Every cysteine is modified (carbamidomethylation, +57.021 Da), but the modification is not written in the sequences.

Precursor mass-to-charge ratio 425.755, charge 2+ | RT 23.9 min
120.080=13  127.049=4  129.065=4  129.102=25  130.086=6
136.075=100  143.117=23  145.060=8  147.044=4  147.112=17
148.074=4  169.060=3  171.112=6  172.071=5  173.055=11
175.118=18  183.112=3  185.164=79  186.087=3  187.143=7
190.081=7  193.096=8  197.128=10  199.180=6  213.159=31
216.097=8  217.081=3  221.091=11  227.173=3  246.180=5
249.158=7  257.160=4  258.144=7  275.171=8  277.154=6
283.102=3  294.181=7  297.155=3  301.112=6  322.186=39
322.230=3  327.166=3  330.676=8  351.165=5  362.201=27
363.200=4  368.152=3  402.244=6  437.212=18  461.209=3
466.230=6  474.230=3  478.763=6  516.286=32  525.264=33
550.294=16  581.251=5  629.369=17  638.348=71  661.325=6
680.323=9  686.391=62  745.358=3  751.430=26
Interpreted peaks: 129.102 [y1-H2O] | 130.086 [y1-NH3] | 136.075 [imm(Y)] | 147.112 [y1] | 185.164 [a2] | 199.180 [int(LL-CO)] | 213.159 [b2] | 216.097 [int(SQ)] | 227.173 [int(LL)] | 249.158 [int(LY-CO)] | 257.160 [y2-H2O] | 258.144 [y2-NH3] | 275.171 [y2] | 277.154 [int(LY)] | 362.201 [y3] | 525.264 [y4] | 638.348 [y5] | 686.391 [b6-H2O] | 751.430 [y6]
Suggested sequence: VLLYSQK
Match confidence: 0.99
Elemental formula: C40H67N9O11; Calculated mass: 849.4960 Da; Explained intensity: 58%; Cleavages seen: 6 of 6; From protein: NudC domain-containing protein 1 (C44E4.5, A6PVA1); Position in protein: 474-480; Taxon: Caenorhabditis elegans; Observed mass: 849.495 Da; Residues whose order the peaks leave open: none

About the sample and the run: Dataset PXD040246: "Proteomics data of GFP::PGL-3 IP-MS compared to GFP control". The specimen is from Caenorhabditis elegans. The sample: material: embryos; treatment: heat stress (26 °C); extract: GFP-Trap immunoprecipitation. Proteins were cut into peptides with trypsin. Fragmentation was carried out by HCD, with Orbitrap Exploris 480 as the instrument.